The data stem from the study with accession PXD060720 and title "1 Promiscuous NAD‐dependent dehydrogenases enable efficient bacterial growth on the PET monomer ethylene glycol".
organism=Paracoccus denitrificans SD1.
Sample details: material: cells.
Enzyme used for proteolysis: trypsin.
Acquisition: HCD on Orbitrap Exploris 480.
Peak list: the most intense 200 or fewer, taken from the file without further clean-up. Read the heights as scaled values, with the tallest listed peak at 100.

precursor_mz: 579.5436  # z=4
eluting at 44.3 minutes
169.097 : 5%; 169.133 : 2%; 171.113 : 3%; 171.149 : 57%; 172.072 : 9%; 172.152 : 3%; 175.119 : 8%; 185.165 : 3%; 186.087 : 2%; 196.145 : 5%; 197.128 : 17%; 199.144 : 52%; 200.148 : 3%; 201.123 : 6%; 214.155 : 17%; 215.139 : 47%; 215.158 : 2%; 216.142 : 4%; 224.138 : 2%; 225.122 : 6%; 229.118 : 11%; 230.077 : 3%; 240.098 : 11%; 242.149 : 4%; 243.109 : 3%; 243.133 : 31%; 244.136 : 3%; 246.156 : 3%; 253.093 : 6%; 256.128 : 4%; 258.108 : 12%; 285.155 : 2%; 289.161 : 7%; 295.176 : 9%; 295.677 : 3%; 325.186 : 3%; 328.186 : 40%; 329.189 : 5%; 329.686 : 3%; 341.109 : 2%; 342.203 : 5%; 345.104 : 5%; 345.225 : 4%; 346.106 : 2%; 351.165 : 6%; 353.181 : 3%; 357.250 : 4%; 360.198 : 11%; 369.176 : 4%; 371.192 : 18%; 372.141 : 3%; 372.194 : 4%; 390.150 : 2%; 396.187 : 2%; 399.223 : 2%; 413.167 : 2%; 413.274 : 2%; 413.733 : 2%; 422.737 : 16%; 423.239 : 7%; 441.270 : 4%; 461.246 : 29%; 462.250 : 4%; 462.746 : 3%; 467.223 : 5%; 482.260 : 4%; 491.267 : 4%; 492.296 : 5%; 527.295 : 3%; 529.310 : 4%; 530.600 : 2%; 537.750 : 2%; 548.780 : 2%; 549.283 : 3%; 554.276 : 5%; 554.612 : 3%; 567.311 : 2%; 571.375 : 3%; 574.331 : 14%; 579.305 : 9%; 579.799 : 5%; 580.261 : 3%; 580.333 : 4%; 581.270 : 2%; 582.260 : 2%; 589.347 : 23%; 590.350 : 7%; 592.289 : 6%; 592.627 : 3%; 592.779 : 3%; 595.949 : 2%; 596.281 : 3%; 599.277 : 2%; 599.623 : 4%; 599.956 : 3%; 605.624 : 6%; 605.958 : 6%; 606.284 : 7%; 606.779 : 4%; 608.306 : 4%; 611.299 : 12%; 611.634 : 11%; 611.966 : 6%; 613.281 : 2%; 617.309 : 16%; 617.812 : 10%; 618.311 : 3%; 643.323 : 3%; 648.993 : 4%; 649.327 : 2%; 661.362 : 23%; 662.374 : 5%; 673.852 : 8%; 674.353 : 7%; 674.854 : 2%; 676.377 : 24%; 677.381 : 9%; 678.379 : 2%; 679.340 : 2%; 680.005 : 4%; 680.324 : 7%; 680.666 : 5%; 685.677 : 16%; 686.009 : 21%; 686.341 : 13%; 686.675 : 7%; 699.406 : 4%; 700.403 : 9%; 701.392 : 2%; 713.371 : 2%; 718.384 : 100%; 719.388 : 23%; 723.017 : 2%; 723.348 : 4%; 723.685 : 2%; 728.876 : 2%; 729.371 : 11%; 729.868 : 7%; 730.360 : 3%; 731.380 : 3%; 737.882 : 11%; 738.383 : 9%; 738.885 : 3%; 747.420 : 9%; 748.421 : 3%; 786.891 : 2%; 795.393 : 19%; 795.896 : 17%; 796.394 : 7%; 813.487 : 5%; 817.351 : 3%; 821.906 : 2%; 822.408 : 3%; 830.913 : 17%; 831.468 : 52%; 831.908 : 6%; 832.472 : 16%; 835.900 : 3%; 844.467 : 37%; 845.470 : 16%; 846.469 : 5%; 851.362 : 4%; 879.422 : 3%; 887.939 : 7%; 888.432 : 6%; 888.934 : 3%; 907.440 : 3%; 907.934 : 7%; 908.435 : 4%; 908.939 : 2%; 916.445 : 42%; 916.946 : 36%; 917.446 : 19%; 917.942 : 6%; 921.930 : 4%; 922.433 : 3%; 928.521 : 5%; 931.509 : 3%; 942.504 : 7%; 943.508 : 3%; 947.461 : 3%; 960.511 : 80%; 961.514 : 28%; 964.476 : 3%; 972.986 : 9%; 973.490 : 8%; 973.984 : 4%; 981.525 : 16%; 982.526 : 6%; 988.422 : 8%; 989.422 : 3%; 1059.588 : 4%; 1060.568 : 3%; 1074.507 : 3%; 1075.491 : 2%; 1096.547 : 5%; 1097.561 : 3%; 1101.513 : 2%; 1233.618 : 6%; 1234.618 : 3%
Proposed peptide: IEQIGNADQIHDHPASPFVAR, firm, 99%
Theoretical neutral mass: 2314.1454 Da
Error: -0.1 ppm
Source protein: Sulfate ABC transporter, ATPase subunit (Pden_1797, A1B300)
Residues: 215-235
Protein's organism: Paracoccus denitrificans
Order not fixed by the main ion series: I1-E2
Fragment assignments: a2 215.139; y17++ 916.445; y8 844.467; y17++ iso1 916.946; b2 243.133; y6 676.377; y5 589.347; y14++ 795.393; y17++ iso2 917.446; b3 371.192; y14++ iso1 795.896; y15++ 830.913; y9 981.525; y11++ 617.309; y8++ 422.737; y8 iso1 845.470; y17+++ 611.299; y17+++ iso1 611.634; y13-NH3++ 729.371; y13++ 737.882; y11++ iso1 617.812; y7 747.420; y18++ 972.986; y13++ iso1 738.383; y6 iso1 677.381; y5++ 295.176; y12++ 673.852; y18++ iso1 973.490; y1 175.119; y12++ iso1 674.353; y17-NH3++ 907.934; y16++ 887.939; y8++ iso1 423.239; y13-NH3++ iso1 729.868; y14++ iso2 796.394; y5 iso1 590.350; b2-H2O 225.122; y9 iso1 982.526; y16+++ 592.289; y17+++ iso2 611.966; y17++ iso3 917.942; y11 1233.618; y10 1096.547; y4 492.296; y15+++ 554.276; y8 iso2 846.469; a2 iso1 216.142; y18+++ 648.993; y17-NH3++ iso1 908.435; y18++ iso2 973.984; y9++ 491.267; internal-PAS 256.128; y9-H2O++ 482.260; b3 iso1 372.194; y11-H2O++ 608.306; y3 345.225; y11++ iso2 618.311; b2 iso1 244.136; y16+++ iso1 592.627; y17-H2O++ 907.440; y15+++ iso1 554.612; y7 iso1 748.421; y10++ iso1 549.283; y11 iso1 1234.618; b3-H2O 353.181; internal-GNA 243.109; y2 246.156; y16-NH3++ 879.422; y5++ iso1 295.677; y18-NH3++ 964.476; y13++ iso2 738.885; y6-H2O++ 329.686; y15-H2O++ iso1 822.408; y8-H2O++ 413.733; internal-IGN 285.155; y17-NH3++ iso2 908.939; y13-H2O++ 728.876; y12++ iso2 674.854; y10++ 548.780; y18+++ iso1 649.327; internal-HDH 390.150; y14+++ 530.600; y15-H2O++ 821.906; y6 iso2 678.379
Likely co-fragmented peptide: VVELGSITAGGR (2+, m/z 579.83): b2 199.144; y3 289.161; b3 328.186; y4 360.198; b4 441.270; y5 461.246; y6 574.331; y7 661.362; y8 718.384; y9 831.468; y10 960.511